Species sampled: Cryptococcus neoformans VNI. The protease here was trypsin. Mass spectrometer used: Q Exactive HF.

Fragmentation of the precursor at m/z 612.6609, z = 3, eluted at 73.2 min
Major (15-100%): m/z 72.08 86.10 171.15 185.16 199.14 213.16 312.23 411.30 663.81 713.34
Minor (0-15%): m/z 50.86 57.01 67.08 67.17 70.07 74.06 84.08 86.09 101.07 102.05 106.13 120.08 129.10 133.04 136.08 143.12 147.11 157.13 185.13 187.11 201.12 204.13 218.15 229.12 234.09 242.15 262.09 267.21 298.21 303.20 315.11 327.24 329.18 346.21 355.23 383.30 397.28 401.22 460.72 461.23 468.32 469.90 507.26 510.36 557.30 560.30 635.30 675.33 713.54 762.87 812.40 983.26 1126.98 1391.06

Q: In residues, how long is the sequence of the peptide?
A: 17 residues.

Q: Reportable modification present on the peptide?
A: The answer is yes: carbamidomethylation on C8.

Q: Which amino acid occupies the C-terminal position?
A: Lysine (K).

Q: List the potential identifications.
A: LVVVVGPC(cam)SIHDVDQAK
How sure: 0.99

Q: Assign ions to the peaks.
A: 70.07 is immonium P; 72.08 is immonium V; 74.06 is y1^2; 84.08 is immonium K-NH3; 86.10 is immonium L/I; 101.07 is immonium Q; 129.10 is y1-H2O; 133.04 is immonium C(cam); 147.11 is y1; 171.15 is internal VV-CO; 185.16 is a2; 199.14 is internal VV; 201.12 is y2-NH3; 213.16 is b2; 218.15 is y2; 298.21 is internal VVV; 312.23 is b3; 315.11 is internal GPC(cam); 329.18 is y3-NH3; 346.21 is y3; 383.30 is a4; 397.28 is internal VVVV; 411.30 is b4; 461.23 is y4; 510.36 is b5; 560.30 is y5; 635.30 is y11^2; 663.81 is y12^2; 675.33 is y6; 713.34 is y13^2; 762.87 is y14^2
Likely also present: AIGIIAEGVPER, charge 2, m/z 612.85; its peaks: 185.13 is b2; 242.15 is b3; 355.23 is b4; 401.22 is y3; 468.32 is b5; 557.30 is y5